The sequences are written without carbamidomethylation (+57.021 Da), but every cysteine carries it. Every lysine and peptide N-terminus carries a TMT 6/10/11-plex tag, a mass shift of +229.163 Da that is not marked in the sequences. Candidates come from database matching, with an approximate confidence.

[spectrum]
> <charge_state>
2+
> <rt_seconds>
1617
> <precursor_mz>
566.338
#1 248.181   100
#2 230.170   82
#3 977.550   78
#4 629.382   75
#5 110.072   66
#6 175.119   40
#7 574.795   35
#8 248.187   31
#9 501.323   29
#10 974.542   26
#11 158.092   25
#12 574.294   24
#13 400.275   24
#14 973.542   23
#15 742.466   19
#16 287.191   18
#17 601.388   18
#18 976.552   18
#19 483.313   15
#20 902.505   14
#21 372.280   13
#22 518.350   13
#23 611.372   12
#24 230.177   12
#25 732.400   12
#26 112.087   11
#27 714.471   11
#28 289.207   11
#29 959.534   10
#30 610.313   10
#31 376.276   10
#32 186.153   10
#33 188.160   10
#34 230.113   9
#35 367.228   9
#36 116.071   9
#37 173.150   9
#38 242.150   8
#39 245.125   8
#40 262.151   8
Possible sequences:
1) GLTQIQSR (prob. 0.99)
Modifications: only the fixed ones; Formula: C45[13C]4H87N14[15N]O15; Intensity explained: 44%; Cleavages seen: 7 of 7; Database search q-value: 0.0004; From protein: Gem-associated protein 4 (GEMIN4, P57678); Position in protein: 222-229; Taxon: Homo sapiens; Measured neutral mass: 1130.661 Da; Stretches of unproven order: none
Annotated peaks: 112.09 [immonium R-NH3], 158.09 [y1-NH3], 175.12 [y1], 230.17 [tag ion], 245.13 [y2-NH3], 262.15 [y2], 287.19 [b1], 372.28 [a2], 400.28 [b2], 483.31 [b3-H2O], 501.32 [b3], 601.39 [a4], 611.37 [b4-H2O], 629.38 [b4], 714.47 [a5], 732.40 [y6], 742.47 [b5]

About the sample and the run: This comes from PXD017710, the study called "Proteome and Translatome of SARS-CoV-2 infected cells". Origin (species): Homo sapiens. Human cells were infected with SARS-CoV-2 and their proteome and translatome were profiled at 2, 6, 10 and 24 hours after infection. Samples were multiplexed with TMT labelling, with a bridge channel of control sample, and the pooled multiplex was fractionated by high-pH reversed-phase chromatography. Recorded for this sample: run type: fraction series; material: cells; fraction: 5. Peptides were produced with trypsin as the protease. Acquisition: HCD on Q Exactive HF.